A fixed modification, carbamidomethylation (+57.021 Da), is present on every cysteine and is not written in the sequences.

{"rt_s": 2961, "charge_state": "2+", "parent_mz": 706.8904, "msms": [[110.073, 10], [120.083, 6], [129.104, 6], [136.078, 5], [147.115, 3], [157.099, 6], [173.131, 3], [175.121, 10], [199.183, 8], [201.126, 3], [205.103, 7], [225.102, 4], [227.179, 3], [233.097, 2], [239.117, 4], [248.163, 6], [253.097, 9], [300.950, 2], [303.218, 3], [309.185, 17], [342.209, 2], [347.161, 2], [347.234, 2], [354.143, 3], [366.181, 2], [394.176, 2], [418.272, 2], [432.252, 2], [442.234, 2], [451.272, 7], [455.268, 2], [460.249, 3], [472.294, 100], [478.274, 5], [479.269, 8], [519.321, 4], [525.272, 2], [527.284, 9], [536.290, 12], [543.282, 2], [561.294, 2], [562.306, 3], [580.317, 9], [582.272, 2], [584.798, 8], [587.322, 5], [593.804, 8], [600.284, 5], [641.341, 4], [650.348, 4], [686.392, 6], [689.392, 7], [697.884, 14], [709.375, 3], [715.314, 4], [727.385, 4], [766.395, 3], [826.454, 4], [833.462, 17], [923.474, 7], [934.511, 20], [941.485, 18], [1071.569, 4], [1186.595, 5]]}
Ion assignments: y4 = 472.294 | y8 = 934.511 | b8 = 941.485 | y7 = 833.462 | precursor-H2O 2+ = 697.884 | y9 2+ = 536.290 | Imm-H = 110.073 | y1 = 175.121 | b5 = 580.317 | internal DH = 253.097 | y9-H2O 2+ = 527.284 | b4 = 479.269 | a2 = 199.183 | y10 2+ = 593.804 | y10-H2O 2+ = 584.798 | a4 = 451.272 | b8-H2O = 923.474 | y6 = 686.392 | Imm-F = 120.083 | y5 = 587.322 | y10 = 1186.595 | y9 = 1071.569 | internal DH-CO = 225.102 | y11 2+ = 650.348 | b7 = 826.454 | internal HT = 239.117 | y11-H2O 2+ = 641.341 | b6 = 727.385 | b6-H2O = 709.375 | b5-H2O = 562.306 | internal SL = 201.126 | internal SL-CO = 173.131 | internal DHT = 354.143 | b2 = 227.179 | y4-NH3 = 455.268 | internal LDH = 366.181 | b3 = 342.209
Best candidate: ILDHTFVDPSLR
Assignment confidence: almost certain
Competing matches: -
Modified residues: none | Chemical formula: C64H101N17O19 | Calculated monoisotopic mass: 1411.7460 Da | Backbone bonds with an ion: 9 of 11 | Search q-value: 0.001 | Measured neutral mass: 1411.766 Da | Peptide ends: one end was not made by the enzyme | Residues the ladder does not order: P9-L11

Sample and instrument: Sample conditions: material: bacterial cells; medium: meat simulation medium; time: exponential growth phase. Cleaved with trypsin. MS instrument: Q Exactive HF-X | fragmentation: HCD.